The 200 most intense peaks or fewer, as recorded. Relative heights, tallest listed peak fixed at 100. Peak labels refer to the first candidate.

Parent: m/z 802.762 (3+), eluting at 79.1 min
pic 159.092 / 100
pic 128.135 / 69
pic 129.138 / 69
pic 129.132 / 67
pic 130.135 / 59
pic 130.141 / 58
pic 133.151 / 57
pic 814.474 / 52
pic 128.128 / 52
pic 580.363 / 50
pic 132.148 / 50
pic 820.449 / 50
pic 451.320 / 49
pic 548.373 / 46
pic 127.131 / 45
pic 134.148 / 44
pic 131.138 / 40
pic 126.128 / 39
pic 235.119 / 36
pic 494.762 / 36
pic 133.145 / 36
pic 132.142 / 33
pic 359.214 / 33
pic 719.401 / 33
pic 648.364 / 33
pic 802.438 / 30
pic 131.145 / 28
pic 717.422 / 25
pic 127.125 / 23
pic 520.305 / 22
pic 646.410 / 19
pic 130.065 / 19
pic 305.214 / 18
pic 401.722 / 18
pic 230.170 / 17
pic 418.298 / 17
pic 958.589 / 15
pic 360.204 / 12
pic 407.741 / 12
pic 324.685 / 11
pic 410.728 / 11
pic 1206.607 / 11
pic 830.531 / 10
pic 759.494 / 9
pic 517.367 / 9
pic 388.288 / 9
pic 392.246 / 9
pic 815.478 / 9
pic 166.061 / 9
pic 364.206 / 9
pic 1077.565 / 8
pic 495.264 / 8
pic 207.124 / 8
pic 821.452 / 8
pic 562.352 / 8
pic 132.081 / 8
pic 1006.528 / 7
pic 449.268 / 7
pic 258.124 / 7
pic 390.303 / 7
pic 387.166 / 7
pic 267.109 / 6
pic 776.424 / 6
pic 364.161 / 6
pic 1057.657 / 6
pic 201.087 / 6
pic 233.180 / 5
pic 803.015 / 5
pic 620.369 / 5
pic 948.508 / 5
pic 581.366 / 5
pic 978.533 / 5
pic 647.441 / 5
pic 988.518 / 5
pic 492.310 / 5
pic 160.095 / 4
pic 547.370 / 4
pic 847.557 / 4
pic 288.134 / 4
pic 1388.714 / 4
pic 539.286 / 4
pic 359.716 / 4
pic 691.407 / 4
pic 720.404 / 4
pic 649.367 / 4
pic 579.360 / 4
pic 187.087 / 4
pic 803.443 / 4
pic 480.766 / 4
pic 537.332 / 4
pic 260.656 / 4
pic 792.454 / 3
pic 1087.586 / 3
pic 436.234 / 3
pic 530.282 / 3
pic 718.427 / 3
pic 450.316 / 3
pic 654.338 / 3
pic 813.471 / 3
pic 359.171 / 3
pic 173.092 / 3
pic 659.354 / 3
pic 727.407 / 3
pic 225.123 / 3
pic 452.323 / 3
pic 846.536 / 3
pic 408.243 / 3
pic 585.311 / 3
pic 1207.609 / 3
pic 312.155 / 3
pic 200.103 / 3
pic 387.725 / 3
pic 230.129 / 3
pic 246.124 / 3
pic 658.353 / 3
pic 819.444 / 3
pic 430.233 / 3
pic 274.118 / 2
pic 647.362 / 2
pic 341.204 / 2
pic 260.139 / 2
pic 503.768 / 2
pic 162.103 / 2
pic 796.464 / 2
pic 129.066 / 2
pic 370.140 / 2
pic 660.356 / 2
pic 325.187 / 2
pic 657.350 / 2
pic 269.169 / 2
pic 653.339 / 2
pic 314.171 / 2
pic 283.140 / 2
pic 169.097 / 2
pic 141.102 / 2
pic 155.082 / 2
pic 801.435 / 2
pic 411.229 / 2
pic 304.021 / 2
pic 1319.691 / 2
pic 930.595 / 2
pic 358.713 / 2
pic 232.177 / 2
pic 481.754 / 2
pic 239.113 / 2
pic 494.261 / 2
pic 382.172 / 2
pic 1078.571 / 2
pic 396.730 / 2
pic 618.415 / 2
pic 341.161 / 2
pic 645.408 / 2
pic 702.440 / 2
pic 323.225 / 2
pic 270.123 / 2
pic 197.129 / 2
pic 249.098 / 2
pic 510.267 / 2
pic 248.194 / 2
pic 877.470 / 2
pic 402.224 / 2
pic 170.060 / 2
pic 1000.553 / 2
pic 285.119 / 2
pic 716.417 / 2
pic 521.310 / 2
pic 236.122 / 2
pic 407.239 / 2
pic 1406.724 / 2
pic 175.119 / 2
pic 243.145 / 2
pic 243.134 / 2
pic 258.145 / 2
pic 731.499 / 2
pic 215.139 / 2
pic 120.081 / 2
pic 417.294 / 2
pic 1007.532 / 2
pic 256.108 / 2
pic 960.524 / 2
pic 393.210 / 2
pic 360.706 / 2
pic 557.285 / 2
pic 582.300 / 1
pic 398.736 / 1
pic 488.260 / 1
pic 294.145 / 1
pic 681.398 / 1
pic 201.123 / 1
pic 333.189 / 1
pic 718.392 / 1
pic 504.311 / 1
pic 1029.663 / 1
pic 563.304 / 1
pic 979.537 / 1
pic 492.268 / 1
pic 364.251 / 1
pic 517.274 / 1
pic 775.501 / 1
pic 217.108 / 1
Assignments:
451.32: y1
580.36: y2
717.42: y3
359.21: y3²⁺
814.47: y4
407.74: y4²⁺
1000.55: y5
1087.59: y6
653.34: y14³⁺
392.25: b1
449.27: b2
520.31: b3
648.36: b4
719.40: b5
820.45: b6
1006.53: b7
1077.57: b8
1206.61: b9
1319.69: b10
1406.72: b11
562.35: y2-H2O
796.46: y4-H2O
398.74: y4-H2O²⁺
492.27: y5-NH3²⁺
988.52: b7-H2O
1388.71: b11-H2O
364.25: a1
492.31: a3
620.37: a4
691.41: a5
792.45: a6
978.53: a7
129.07: internal-GA
155.08: internal-AT-H2O
173.09: internal-AT
200.10: internal-AQ
201.09: internal-AE
201.12: internal-LS
207.12: internal-PH-CO
215.14: internal-EL-CO
225.12: internal-EL-H2O
230.13: internal-WA-CO
235.12: internal-PH
239.11: internal-HE-CO
243.13: internal-EL
246.12: internal-SW-CO
249.10: internal-HE-H2O
256.11: internal-SW-H2O
258.12: internal-WA
260.14: internal-TW-CO
267.11: internal-HE
270.12: internal-TW-H2O
274.12: internal-SW
288.13: internal-TW
314.17: internal-AEL
341.16: internal-ATW-H2O
359.17: internal-ATW
364.16: internal-PHE
387.17: internal-WAE
159.09: immonium W
305.21: cleaved tag
126.13: tag reporter
127.13: tag reporter
127.13: tag reporter
128.13: tag reporter
128.14: tag reporter
129.13: tag reporter
129.14: tag reporter
130.14: tag reporter
130.14: tag reporter
131.14: tag reporter
131.15: tag reporter
132.14: tag reporter
132.15: tag reporter
133.15: tag reporter
133.15: tag reporter
134.15: tag reporter
160.10: immonium W+i
236.12: internal-PH+i
359.72: y3²⁺+i
408.24: y4²⁺+i
452.32: y1+i
521.31: b3+i
581.37: y2+i
649.37: b4+i
718.43: y3+i
720.40: b5+i
815.48: y4+i
821.45: b6+i
979.54: a7+i
1007.53: b7+i
1078.57: b8+i
1207.61: b9+i
Leading candidate: (tmtpro)-SGAQATWAELSWPHEK(tmtpro) [very high]
Modified residues: a TMTpro tag on the N-terminus and a TMTpro tag on K16; Formula: C97[13C]14H166N24[15N]4O31; Monoisotopic mass: 2405.2625 Da; Bond coverage: 15 of 15; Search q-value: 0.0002

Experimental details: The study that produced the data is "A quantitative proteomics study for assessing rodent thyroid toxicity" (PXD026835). Organism of origin: Rattus norvegicus. Conditions of this sample: strain: Wistar (RjHan:WI), male; material: liver; fraction: 1. The protease used was trypsin. The mass spectrometer used was Q Exactive HF, with HCD as the fragmentation method.